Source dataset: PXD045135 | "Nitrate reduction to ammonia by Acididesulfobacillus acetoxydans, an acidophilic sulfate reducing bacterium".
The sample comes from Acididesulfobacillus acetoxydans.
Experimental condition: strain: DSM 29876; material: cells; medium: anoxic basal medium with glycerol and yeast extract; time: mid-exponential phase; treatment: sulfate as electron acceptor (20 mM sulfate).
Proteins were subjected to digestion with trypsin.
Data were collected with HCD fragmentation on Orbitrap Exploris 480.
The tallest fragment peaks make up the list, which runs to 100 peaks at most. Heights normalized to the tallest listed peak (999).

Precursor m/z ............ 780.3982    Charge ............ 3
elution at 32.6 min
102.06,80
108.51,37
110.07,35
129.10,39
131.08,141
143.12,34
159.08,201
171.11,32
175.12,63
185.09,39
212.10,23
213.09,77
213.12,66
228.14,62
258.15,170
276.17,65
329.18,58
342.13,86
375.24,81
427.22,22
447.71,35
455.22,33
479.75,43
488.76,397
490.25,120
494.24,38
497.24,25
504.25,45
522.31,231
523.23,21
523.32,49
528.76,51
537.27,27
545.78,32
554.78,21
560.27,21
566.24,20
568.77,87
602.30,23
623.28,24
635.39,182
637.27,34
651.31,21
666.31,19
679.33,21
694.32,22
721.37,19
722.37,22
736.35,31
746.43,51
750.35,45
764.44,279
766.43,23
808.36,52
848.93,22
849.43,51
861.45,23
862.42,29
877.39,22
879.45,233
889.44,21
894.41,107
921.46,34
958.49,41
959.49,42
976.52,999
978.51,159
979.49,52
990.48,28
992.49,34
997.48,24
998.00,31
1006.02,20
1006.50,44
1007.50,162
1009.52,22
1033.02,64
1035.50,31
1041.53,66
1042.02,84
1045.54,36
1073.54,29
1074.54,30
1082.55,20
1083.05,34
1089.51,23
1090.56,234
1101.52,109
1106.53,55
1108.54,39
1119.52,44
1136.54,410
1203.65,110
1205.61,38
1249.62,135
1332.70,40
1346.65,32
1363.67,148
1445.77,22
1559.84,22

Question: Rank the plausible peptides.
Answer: SAVANAEHNLELNPDELFVTR - 99%

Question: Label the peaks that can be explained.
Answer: 102.06 Imm-E; 110.07 Imm-H; 131.08 a2; 143.12 int(AV-CO); 159.08 b2; 171.11 int(AV); 175.12 y1; 185.09 int(PD-CO); 212.10 int(NP); 213.09 int(PD); 228.14 int(NL); 258.15 b3; 276.17 y2; 329.18 b4; 342.13 int(PDE); 375.24 y3; 447.71 b9²⁺; 455.22 int(PDEL); 479.75 y8-H2O²⁺; 488.76 y8²⁺; 494.24 int(EHNL); 497.24 b6-NH3; 504.25 b10²⁺; 522.31 y4; 537.27 y9-NH3²⁺; 545.78 y9²⁺; 560.27 b11-NH3²⁺; 568.77 b11²⁺; 635.39 y5; 746.43 y6-H2O; 764.44 y6; 848.93 y14²⁺; 861.45 y7-H2O; 877.39 b9-NH3; 894.41 b9; 959.49 y8-NH3; 976.52 y8; 990.48 b10-NH3; 997.48 y17-NH3²⁺; 1007.50 b10; 1041.53 y18²⁺; 1073.54 y9-NH3; 1074.54 y9-NH3 iso1; 1090.56 y9; 1108.54 a11; 1119.52 b11-NH3; 1136.54 b11; 1203.65 y10; 1249.62 b12; 1332.70 y11; 1346.65 b13-NH3; 1363.67 b13; 1445.77 y12

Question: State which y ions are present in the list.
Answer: y1, y2, y3, y4, y5, y6, y8, y9, y10, y11, y12, y14 and y18.

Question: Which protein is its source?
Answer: Large ribosomal subunit protein uL22 (rplV, A0A8S0XAN2), residues 53 to 73.

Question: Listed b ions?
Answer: b2, b3, b4, b9, b10, b11, b12 and b13.